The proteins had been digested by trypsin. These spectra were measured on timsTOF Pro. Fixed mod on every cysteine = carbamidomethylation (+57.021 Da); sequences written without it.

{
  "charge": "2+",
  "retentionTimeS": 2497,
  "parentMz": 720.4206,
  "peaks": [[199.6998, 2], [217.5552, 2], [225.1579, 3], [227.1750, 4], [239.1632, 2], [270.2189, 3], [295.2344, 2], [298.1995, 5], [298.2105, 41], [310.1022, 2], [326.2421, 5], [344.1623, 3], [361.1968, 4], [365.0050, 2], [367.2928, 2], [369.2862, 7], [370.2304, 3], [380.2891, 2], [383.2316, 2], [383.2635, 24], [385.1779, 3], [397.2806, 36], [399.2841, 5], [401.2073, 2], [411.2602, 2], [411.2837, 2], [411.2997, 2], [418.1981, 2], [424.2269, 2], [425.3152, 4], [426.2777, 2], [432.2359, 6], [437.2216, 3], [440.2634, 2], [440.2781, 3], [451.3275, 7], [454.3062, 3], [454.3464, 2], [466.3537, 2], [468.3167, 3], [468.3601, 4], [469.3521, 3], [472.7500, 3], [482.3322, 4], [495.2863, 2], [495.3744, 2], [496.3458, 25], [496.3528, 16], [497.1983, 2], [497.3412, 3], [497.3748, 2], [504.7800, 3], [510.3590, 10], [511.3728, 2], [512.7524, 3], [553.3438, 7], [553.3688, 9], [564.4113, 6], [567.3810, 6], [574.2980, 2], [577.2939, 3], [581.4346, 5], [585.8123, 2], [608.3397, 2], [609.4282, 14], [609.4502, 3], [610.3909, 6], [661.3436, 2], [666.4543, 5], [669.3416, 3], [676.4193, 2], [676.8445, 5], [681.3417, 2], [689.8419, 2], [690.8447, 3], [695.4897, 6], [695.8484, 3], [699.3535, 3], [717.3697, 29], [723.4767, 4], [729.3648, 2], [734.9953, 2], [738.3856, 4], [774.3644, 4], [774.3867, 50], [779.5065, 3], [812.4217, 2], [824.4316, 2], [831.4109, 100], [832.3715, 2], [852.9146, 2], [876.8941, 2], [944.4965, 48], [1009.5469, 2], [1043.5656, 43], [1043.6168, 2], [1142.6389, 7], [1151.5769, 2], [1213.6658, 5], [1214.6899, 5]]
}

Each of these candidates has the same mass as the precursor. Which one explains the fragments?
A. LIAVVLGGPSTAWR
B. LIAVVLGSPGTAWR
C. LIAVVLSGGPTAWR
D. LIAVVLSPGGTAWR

LIAVVLGGPSTAWR, option A. Series b and y, matched ions: 17 for A, 15 for B, 13 for C and 13 for D.

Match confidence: 0.99
Fragment ions: 227.1750: b2, 270.2189: a3, 298.2105: b3, 361.1968: y2, 369.2862: a4, 383.2635: int. IAVV, 397.2806: b4, 432.2359: y3, 472.7500: y9^2, 496.3528: b5, 581.4346: a6, 609.4282: b6, 666.4543: b7, 699.3535: y6-H2O, 717.3697: y6, 723.4767: b8, 774.3867: y7, 831.4109: y8, 944.4965: y9, 1043.5656: y10, 1142.6389: y11, 1213.6658: y12